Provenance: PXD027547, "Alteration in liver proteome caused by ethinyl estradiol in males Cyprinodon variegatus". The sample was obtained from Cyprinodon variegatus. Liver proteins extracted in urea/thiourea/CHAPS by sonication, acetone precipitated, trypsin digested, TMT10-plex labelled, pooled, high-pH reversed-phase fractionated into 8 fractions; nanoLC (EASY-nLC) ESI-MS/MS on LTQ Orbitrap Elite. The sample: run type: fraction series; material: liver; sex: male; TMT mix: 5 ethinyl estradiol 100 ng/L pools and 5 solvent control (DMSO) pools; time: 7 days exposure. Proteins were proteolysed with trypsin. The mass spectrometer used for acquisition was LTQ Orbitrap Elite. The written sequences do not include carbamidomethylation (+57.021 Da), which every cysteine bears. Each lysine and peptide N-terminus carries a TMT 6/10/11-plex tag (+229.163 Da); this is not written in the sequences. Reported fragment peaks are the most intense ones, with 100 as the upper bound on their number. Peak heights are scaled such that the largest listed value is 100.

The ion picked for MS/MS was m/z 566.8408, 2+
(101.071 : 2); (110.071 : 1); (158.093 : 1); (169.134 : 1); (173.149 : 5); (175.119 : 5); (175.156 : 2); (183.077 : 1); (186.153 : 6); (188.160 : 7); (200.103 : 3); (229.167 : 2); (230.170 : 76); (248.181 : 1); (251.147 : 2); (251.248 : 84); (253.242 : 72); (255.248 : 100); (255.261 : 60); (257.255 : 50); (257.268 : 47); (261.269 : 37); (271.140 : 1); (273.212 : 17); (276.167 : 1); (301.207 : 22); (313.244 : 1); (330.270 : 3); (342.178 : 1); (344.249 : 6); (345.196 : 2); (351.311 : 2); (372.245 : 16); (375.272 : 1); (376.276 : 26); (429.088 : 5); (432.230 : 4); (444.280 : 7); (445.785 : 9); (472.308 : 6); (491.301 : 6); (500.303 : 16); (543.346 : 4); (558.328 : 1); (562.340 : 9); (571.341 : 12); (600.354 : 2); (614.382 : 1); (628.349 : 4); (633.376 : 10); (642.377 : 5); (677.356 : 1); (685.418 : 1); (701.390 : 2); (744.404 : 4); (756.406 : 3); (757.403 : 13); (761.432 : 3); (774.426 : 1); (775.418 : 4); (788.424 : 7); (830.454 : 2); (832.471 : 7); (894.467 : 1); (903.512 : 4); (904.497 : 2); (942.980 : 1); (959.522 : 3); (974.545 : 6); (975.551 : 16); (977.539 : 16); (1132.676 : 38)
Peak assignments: [(376.28, "y1"), (491.30, "y2"), (562.34, "y3"), (633.38, "y4"), (761.43, "y5"), (832.47, "y6"), (301.21, "b1"), (372.25, "b2"), (500.30, "b3"), (571.34, "b4"), (642.38, "b5"), (757.40, "b6"), (744.40, "y5-NH3"), (273.21, "a1"), (344.25, "a2"), (472.31, "a3"), (543.35, "a4"), (614.38, "a5"), (558.33, "prec-NH3 2+"), (1132.68, "prec"), (101.07, "Q immonium"), (230.17, "cleaved tag")]
Rank 1: AAQAADK
Match confidence: almost certain, 99%
Alternatives: none
Monoisotopic mass: 1131.6654 Da; Error: +1.5 ppm; Explained intensity: 33%; Order taken from the database: none
Probable co-eluting peptide: DSPVQTTR, 2+, precursor 566.81. Ions: y1 175.12, y2 276.17, b2 432.23, b4 628.35, y6 701.39, b5 756.41, y7 788.42